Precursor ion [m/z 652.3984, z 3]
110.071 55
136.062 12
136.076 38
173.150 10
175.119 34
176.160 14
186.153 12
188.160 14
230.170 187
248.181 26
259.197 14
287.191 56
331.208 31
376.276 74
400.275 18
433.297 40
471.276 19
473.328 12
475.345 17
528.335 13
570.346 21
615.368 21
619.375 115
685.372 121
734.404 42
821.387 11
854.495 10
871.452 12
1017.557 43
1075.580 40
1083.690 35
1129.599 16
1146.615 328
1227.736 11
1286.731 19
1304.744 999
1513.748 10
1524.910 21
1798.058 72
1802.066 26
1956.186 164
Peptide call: (+229.16)-GIQSLGSPIK(+229.16)VNQR
Assignment confidence: 0.90
Elemental formula: C80[13C]8H153N23[15N]2O24; Calculated mass: 1954.1729 Da; Precursor mass error: +0.2 ppm; Matched intensity: 14%; Protein's organism: Homo sapiens; Measured neutral mass: 1954.173 Da; Residues the ladder does not order: G6-S7, P8-Q13
Peak assignments: {"175.119": "y1", "230.170": "cleaved tag", "259.197": "a1", "287.191": "b1", "400.275": "b2", "528.335": "b3", "615.368": "b4", "854.495": "b7-H2O", "1083.690": "y7", "1227.736": "y9"}

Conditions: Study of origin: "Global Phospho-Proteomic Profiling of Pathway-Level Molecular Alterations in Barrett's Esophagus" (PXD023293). Organism of origin: Homo sapiens. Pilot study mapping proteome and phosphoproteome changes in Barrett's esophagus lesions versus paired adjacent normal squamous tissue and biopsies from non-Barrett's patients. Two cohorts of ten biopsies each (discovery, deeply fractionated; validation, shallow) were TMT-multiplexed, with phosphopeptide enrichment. The sample: material: esophageal biopsy; multiplexed: Barrett's esophagus, paired adjacent normal and non-Barrett's control biopsies. The protease here was trypsin. Which instrument? Q Exactive HF-X. Note that fragments of known charge are reported as if singly charged.